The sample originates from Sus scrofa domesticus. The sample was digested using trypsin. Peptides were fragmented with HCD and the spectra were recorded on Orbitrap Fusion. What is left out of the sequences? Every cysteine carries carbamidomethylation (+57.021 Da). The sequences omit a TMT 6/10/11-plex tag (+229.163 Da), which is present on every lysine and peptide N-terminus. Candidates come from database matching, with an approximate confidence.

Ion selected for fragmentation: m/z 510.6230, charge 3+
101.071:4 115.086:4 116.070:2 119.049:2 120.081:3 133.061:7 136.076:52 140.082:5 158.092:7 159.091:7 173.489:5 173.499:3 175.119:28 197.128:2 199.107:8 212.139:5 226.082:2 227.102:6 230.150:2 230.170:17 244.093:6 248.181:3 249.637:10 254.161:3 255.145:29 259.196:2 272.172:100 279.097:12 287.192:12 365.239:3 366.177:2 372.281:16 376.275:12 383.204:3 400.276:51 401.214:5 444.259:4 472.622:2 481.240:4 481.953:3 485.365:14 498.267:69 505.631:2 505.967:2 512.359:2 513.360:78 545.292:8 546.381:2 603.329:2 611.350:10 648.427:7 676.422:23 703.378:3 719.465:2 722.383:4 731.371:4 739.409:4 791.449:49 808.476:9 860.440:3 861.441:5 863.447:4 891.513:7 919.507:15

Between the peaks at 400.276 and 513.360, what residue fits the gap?
Gap of 113.084 observed, consistent with residue mass 113.084 for leucine or isoleucine (L/I).

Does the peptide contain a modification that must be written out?
No.

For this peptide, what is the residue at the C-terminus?
Arginine, symbol R.

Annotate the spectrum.
  175.12 y1
  272.17 y2
  401.21 y3
  498.27 y4
  249.64 y4^2+
  611.35 y5
  739.41 y6
  287.19 b1
  400.28 b2
  513.36 b3
  676.42 b4
  791.45 b5
  919.51 b6
  158.09 y1-NH3
  254.16 y2-H2O
  255.15 y2-NH3
  383.20 y3-H2O
  481.24 y4-NH3
  722.38 y6-NH3
  259.20 a1
  372.28 a2
  485.37 a3
  648.43 a4
  891.51 a6
  199.11 int PE-CO
  227.10 int PE
  244.09 int DQ
  279.10 int YD
  101.07 Imm-Q
  136.08 Imm-Y
  230.17 whole tag

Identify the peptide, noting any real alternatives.
GLLYDQLPEPR (prob. 99%)